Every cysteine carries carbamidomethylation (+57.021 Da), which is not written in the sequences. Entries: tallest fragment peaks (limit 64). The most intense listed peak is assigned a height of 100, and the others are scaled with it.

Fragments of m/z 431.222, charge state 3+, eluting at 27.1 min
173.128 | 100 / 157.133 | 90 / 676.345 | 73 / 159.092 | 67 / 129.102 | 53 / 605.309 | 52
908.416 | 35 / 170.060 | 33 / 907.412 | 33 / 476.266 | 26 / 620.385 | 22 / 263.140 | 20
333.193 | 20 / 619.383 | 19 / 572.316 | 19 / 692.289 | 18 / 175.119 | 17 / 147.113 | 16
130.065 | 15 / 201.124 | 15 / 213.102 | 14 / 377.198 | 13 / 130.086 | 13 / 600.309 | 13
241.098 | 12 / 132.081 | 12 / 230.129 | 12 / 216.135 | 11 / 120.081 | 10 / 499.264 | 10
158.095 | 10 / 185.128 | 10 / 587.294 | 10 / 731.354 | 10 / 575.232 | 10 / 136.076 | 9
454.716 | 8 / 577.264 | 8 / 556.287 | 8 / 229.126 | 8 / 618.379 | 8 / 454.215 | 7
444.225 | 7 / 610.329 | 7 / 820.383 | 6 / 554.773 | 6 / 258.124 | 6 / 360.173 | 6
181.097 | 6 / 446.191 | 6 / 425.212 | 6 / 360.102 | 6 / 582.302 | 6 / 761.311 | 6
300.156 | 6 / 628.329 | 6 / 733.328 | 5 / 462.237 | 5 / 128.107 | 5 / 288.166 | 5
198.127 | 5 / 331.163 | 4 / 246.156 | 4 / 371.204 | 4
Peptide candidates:
1. AISISKDDEWK - 99%
Calculated mass: 1290.6456 Da | Cleavages seen: 8 of 10 | From protein: Cytochrome P450 3A11 (Cyp3a11, Q64459) | Organism: Mus musculus | Residues the ladder does not order: A1-I2, S3-I4
Peak assignments:
173.128 | 100 [none] / 157.133 | 90 [a2] / 676.345 | 73 [none] / 159.092 | 67 [imm. W] / 129.102 | 53 [y1-H2O] / 605.309 | 52 [none]
908.416 | 35 [y7 isotope] / 170.060 | 33 [none] / 907.412 | 33 [y7] / 476.266 | 26 [none] / 620.385 | 22 [none] / 263.140 | 20 [none]
333.193 | 20 [y2] / 619.383 | 19 [none] / 572.316 | 19 [none] / 692.289 | 18 [y5] / 175.119 | 17 [none] / 147.113 | 16 [y1]
130.065 | 15 [none] / 201.124 | 15 [none] / 213.102 | 14 [none] / 377.198 | 13 [none] / 130.086 | 13 [y1-NH3] / 600.309 | 13 [none]
241.098 | 12 [none] / 132.081 | 12 [none] / 230.129 | 12 [none] / 216.135 | 11 [none] / 120.081 | 10 [none] / 499.264 | 10 [none]
158.095 | 10 [none] / 185.128 | 10 [b2] / 587.294 | 10 [none] / 731.354 | 10 [none] / 575.232 | 10 [none] / 136.076 | 9 [none]
454.716 | 8 [y7++ isotope] / 577.264 | 8 [y4] / 556.287 | 8 [none] / 229.126 | 8 [none] / 618.379 | 8 [none] / 454.215 | 7 [y7++]
444.225 | 7 [y3-H2O] / 610.329 | 7 [none] / 820.383 | 6 [y6] / 554.773 | 6 [none] / 258.124 | 6 [none] / 360.173 | 6 [none]
181.097 | 6 [none] / 446.191 | 6 [SKDD internal] / 425.212 | 6 [none] / 360.102 | 6 [DDE internal] / 582.302 | 6 [none] / 761.311 | 6 [none]
300.156 | 6 [none] / 628.329 | 6 [none] / 733.328 | 5 [none] / 462.237 | 5 [y3] / 128.107 | 5 [none] / 288.166 | 5 [none]
198.127 | 5 [none] / 331.163 | 4 [SKD internal] / 246.156 | 4 [none] / 371.204 | 4 [none]

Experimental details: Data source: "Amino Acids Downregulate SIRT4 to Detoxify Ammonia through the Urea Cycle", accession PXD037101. This sample is of Mus musculus origin. The study asks how amino acids regulate ammonia removal and shows that SIRT4 removes lysine carbamylation from ornithine transcarbamylase (OTC K307) to inactivate it. These two runs are carbamyl-lysine-enriched peptide analyses of mouse liver, used to screen for carbamylated proteins. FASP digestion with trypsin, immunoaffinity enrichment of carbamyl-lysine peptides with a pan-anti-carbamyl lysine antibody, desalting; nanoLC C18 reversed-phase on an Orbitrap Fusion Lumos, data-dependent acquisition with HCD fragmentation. Experimental condition: material: liver; extract: carbamyl-lysine peptide immunoenrichment. Peptides were produced with trypsin as the protease. The peptide ions were fragmented by HCD; the mass spectrometer was Orbitrap Fusion Lumos.